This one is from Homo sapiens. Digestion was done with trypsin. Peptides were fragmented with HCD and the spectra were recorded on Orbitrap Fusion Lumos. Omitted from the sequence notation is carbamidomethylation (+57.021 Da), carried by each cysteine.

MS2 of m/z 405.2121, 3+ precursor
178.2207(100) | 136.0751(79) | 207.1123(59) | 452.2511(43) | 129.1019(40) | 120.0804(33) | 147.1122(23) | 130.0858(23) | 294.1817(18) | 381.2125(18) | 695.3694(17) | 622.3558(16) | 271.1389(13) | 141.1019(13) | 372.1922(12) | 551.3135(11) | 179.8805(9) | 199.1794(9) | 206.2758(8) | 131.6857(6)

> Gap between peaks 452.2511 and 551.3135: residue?
The distance between the peaks is 99.0624, which fits the residue mass of valine (V), 99.0684.

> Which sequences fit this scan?
AYDK(gg)AVASFK (very strong, 99%)

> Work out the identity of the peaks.
120.0804 = F immonium | 129.1019 = y1-H2O+ | 130.0858 = y1-NH3+ | 136.0751 = Y immonium | 147.1122 = y1+ | 207.1123 = a2+ | 294.1817 = y2+ | 381.2125 = y3+ | 452.2511 = y4+ | 551.3135 = y5+ | 622.3558 = y6+

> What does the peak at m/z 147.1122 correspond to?
Peak at m/z 147.1122, assigned y1+: the last residue (K), charge 1+.

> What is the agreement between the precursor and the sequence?
theoretical_mz=405.2119; error=+0.5 ppm.

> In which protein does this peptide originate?
Survival motor neuron protein (SMN1, Q16637), residues 42 to 51.